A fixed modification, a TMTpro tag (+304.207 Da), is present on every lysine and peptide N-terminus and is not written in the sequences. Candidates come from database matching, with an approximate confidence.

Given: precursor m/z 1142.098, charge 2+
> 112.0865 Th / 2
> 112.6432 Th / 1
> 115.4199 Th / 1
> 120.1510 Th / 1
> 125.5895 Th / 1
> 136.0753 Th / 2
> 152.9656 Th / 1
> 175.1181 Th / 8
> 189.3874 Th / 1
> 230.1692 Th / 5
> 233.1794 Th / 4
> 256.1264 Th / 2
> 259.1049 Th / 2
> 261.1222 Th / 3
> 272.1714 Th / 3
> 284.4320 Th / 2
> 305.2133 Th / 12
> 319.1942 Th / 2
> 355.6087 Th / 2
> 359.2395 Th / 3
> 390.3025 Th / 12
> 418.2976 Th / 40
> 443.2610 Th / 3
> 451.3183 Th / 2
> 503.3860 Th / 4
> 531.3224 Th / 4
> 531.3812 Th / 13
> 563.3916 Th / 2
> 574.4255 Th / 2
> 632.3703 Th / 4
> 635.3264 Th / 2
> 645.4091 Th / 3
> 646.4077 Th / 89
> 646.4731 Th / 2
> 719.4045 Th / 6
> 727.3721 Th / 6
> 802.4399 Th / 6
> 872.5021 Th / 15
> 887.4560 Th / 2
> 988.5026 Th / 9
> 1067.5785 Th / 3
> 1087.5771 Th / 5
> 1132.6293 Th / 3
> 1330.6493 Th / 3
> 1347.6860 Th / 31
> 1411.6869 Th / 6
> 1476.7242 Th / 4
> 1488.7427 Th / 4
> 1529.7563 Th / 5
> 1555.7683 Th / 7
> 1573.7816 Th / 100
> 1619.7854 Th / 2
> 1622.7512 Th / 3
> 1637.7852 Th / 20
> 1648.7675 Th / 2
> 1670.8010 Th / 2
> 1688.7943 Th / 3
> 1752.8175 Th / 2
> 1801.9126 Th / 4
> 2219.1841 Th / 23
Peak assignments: 175.1181 (y1); 359.2395 (y3); 531.3224 (y5); 632.3703 (y6); 719.4045 (y7); 1411.6869 (y13); 1637.7852 (y15); 1752.8175 (y16); 418.2976 (b1); 531.3812 (b2); 646.4077 (b3); 872.5021 (b5); 1132.6293 (b7); 443.2610 (y4-NH3); 802.4399 (y8-CH4SO); 988.5026 (y10-CH4SO); 1087.5771 (y11-CH4SO); 1347.6860 (y13-CH4SO); 1476.7242 (y14-CH4SO); 1573.7816 (y15-CH4SO); 1619.7854 (y15-H2O); 390.3025 (a1); 503.3860 (a2); 261.1222 (internal-PY); 112.0865 (R-NH3 immonium); 136.0753 (Y immonium); 305.2133 (tag ion)
Leading candidate: LLDPEPYVGEM[+15.9949]STATLAR, 99%
Calculated mass: 2282.1789 Da | Intensity explained: 79% | Source protein: Cullin-associated NEDD8-dissociated protein 2 (Cand2, Q6ZQ73) | Position in protein: 559-576 | Protein's organism: Mus musculus | Residues whose order the peaks leave open: P4-E5, P6-Y7, V8-M11, A14-T15, L16-A17

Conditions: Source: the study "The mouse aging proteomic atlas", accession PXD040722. organism=Mus musculus. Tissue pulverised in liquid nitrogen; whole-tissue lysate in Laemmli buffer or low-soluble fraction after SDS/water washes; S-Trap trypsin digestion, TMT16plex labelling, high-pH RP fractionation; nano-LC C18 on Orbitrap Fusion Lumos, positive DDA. Recorded for this sample: strain: C57BL/6J; genotype: wild type; mixed in run: ages 6, 15, 24 and 30 months. Enzyme: trypsin. Instrument | Orbitrap Fusion Lumos.